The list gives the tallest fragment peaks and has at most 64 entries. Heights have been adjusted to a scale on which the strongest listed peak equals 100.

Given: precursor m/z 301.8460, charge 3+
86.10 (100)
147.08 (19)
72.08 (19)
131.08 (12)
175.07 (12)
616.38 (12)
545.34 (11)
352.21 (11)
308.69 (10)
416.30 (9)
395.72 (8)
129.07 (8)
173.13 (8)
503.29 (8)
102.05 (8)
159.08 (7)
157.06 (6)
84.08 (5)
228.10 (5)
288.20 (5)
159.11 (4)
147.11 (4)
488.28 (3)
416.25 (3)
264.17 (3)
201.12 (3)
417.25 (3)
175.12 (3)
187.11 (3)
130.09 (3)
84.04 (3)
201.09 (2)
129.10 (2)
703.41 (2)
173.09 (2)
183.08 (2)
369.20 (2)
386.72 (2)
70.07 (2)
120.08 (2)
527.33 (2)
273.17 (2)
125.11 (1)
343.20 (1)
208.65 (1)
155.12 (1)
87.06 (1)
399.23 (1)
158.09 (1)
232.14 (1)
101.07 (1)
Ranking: {"LSSAELRK": "99%"}
Molecular formula: C38H70N12O13 | Precursor mass error: -2.6 ppm | Intensity explained: 78% | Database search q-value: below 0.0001 | Stretches of unproven order: L6-R7
Peak annotations: 84.04 = imm E-H2O | 84.08 = imm K-NH3 | 86.10 = imm L/I | 102.05 = imm E | 129.10 = y1-H2O | 130.09 = y1-NH3 | 131.08 = internal-SA-CO | 147.08 = internal-SS-CO | 147.11 = y1 | 157.06 = internal-SS-H2O | 159.08 = internal-SA | 173.09 = internal-AE-CO | 173.13 = a2 | 175.07 = internal-SS | 183.08 = internal-AE-H2O | 201.09 = internal-AE | 201.12 = b2 | 208.65 = y3^2 | 264.17 = y4-H2O^2 | 273.17 = y4^2 | 308.69 = y5^2 | 343.20 = y6-H2O^2 | 352.21 = y6^2 | 386.72 = y7-H2O^2 | 395.72 = y7^2 | 416.30 = y3 | 527.33 = y4-H2O | 545.34 = y4 | 616.38 = y5 | 703.41 = y6

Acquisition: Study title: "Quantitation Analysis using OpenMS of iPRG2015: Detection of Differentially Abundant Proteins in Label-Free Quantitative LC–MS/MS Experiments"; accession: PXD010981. The sample was prepared from Saccharomyces cerevisiae. Sample conditions: strain: S288c (ATCC 204508); material: tryptic digest of whole cells with spiked-in protein digests; spike-in mixture: sample 1. For digestion, trypsin was used. The fragmentation method was HCD, and the measurements were made on Q Exactive.